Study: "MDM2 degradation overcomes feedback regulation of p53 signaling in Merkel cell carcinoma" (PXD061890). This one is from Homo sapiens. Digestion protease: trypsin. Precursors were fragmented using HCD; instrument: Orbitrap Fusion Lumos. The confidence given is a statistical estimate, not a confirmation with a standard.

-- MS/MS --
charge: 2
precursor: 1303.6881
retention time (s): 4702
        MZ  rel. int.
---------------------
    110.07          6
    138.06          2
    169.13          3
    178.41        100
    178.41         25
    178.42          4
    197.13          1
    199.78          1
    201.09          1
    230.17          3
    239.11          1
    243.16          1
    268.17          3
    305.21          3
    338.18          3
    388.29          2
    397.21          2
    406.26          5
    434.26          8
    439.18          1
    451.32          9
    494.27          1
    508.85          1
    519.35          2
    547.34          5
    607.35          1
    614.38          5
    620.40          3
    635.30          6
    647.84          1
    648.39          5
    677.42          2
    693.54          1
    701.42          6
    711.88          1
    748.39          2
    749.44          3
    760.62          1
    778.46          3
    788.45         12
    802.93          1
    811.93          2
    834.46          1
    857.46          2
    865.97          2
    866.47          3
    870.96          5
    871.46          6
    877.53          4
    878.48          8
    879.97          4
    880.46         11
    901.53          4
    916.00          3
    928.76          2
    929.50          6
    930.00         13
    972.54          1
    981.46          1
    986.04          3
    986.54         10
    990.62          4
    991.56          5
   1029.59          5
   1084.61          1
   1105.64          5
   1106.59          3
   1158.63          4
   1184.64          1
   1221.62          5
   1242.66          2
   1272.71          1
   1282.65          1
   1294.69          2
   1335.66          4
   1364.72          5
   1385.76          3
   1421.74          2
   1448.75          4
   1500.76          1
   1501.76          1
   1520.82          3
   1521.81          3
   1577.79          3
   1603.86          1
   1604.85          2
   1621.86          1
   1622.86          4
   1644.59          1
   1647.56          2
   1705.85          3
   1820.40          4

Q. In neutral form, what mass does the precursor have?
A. First m/z − 1.00728, then × 2: 2605.362 Da.

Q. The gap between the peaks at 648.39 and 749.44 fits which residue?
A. The separation is 101.05, consistent with threonine (T) at residue mass 101.05.

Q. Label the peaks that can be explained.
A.
451.32 → y1
614.38 → y2
701.42 → y3
788.45 → y4
901.53 → y5
1029.59 → y6
1158.63 → y7
1385.76 → y9
434.26 → b1
547.34 → b2
648.39 → b3
749.44 → b4
878.48 → b5
991.56 → b6
1106.59 → b7
1221.62 → b8
1335.66 → b9
1448.75 → b10
1577.79 → b11
1705.85 → b12
406.26 → a1
519.35 → a2
620.40 → a3
1294.69 → prec-18^2
305.21 → whole tag

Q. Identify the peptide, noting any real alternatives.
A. [+304.2071]-ELTTEIDN[+0.9840]NIEQISSYK[+304.2071]
Assignment confidence: 99%
Other possibilities: none found

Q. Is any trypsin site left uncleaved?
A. Zero.